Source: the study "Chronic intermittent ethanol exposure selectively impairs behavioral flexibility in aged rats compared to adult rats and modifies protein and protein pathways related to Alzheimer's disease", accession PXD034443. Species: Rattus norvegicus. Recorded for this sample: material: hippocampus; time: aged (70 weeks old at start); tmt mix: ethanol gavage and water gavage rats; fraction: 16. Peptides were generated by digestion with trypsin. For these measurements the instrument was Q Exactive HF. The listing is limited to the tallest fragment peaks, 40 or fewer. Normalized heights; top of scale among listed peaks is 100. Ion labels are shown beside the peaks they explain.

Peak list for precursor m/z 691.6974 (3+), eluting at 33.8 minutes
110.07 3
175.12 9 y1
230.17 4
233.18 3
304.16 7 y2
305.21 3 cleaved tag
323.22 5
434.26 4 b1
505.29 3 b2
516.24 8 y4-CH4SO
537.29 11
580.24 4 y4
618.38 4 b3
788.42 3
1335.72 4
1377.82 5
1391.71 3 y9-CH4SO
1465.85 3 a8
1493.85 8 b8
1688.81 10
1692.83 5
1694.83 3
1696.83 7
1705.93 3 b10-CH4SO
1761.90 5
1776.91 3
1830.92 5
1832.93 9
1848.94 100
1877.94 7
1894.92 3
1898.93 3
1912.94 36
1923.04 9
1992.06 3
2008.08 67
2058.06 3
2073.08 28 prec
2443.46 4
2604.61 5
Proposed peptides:
#1 (+304.21)-EALAQK(+304.21)EDM(+15.99)EER - 90%
Intensity explained: 21% | Protein match: Liprin-alpha-4 (Ppfia4, Q91Z80) | Protein's organism: Rattus norvegicus | Neutral mass: 2072.070 Da